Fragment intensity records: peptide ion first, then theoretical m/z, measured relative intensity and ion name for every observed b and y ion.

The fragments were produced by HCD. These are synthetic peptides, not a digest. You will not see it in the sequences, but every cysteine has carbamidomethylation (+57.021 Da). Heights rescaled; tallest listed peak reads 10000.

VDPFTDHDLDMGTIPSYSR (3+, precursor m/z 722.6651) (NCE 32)
  (175.119;1251) <y1>
  (215.103;869) <b2>
  (262.151;1404) <y2>
  (305.153;2561) <y5^2+>
  (312.155;268) <b3>
  (361.695;208) <y6^2+>
  (406.682;18) <b7^2+>
  (425.214;405) <y3>
  (512.246;1403) <y4>
  (609.299;10000) <y5>
  (620.306;52) <y11^2+>
  (643.772;68) <b11^2+>
  (672.282;248) <b12^2+>
  (722.383;6841) <y6>
  (746.348;55) <y13^2+>
  (779.348;28) <b14^2+>
  (812.357;43) <b7>
  (823.431;567) <y7>
  (854.386;68) <y15^2+>
  (880.452;933) <y8>
  (927.384;125) <b8>
  (927.920;210) <y16^2+>
  (976.446;239) <y17^2+>
  (1011.493;308) <y9>
  (1040.468;148) <b9>
  (1126.520;79) <y10>
  (1155.495;551) <b10>
  (1239.604;33) <y11>
  (1286.536;163) <b11>
  (1343.557;424) <b12>
  (1354.631;46) <y12>
  (1444.605;22) <b13>

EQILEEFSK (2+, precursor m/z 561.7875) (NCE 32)
  (147.113;7939) <y1>
  (234.145;2310) <y2>
  (258.108;4575) <b2>
  (371.193;1093) <b3>
  (381.213;2517) <y3>
  (484.277;918) <b4>
  (510.256;3696) <y4>
  (639.298;5537) <y5>
  (742.362;382) <b6>
  (752.383;10000) <y6>
  (865.467;4575) <y7>
  (976.462;345) <b8>
  (993.525;143) <y8>

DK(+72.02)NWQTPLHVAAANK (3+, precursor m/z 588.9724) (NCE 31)
  (131.081;814) <y2^2+>
  (147.113;10000) <y1>
  (202.119;814) <y4^2+>
  (261.156;1783) <y2>
  (316.150;5845) <b2>
  (332.193;1583) <y3>
  (355.701;1266) <y7^2+>
  (403.230;598) <y4>
  (412.243;1066) <y8^2+>
  (423.193;599) <b6^2+>
  (430.193;2993) <b3>
  (460.769;1860) <y9^2+>
  (471.719;57) <b7^2+>
  (474.267;2480) <y5>
  (511.293;3433) <y10^2+>
  (528.261;838) <b8^2+>
  (573.336;1605) <y6>
  (575.322;1937) <y11^2+>
  (616.273;956) <b4>
  (668.362;1119) <y12^2+>
  (681.844;75) <b11^2+>
  (710.394;2235) <y7>
  (725.383;2168) <y13^2+>
  (752.881;827) <b13^2+>
  (823.478;381) <y8>
  (920.531;3162) <y9>
  (1021.579;1559) <y10>
  (1055.516;117) <b8>